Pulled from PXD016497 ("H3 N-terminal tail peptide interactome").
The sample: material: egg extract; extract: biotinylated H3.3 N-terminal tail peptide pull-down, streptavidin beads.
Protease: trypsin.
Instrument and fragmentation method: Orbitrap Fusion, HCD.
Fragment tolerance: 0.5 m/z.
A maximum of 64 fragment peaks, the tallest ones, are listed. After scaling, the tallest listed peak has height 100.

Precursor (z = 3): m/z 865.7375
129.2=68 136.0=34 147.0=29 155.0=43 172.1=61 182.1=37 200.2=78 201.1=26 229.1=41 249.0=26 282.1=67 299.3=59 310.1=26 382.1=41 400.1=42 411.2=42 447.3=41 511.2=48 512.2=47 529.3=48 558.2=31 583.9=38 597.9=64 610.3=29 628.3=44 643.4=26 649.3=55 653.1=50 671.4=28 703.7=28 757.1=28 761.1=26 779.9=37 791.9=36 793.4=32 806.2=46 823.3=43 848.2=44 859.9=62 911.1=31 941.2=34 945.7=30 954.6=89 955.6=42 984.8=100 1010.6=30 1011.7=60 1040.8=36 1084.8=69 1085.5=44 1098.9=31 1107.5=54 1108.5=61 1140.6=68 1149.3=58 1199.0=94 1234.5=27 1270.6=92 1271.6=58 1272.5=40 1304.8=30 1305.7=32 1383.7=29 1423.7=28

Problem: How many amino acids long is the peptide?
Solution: Residues: 22.

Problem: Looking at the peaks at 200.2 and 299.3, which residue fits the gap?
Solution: gap=99.1; residue=valine (V); residue mass=99.1

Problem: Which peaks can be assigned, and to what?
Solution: 129.2 -> y1-H2O, 136.0 -> imm(Y), 147.0 -> y1, 172.1 -> a2, 200.2 -> b2, 299.3 -> b3, 310.1 -> y2, 447.3 -> y3, 671.4 -> b6-NH3, 761.1 -> y12^2+, 806.2 -> y6, 823.3 -> y21^3+, 859.9 -> precursor-H2O^3+, 911.1 -> y15^2+, 954.6 -> y16^2+, 1010.6 -> b18^2+, 1084.8 -> y18^2+, 1107.5 -> y9, 1149.3 -> y19^2+, 1199.0 -> y20^2+, 1234.5 -> y21^2+, 1270.6 -> y10, 1271.6 -> y10 M+1, 1383.7 -> y11

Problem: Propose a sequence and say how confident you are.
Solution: QAVEFLSNEGHIYSTIDDEHYK [99%]

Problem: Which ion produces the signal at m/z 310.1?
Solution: What appears at m/z 310.1 is y2, namely the last 2 residues (YK), charge 1+.

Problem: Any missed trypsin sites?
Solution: No, none.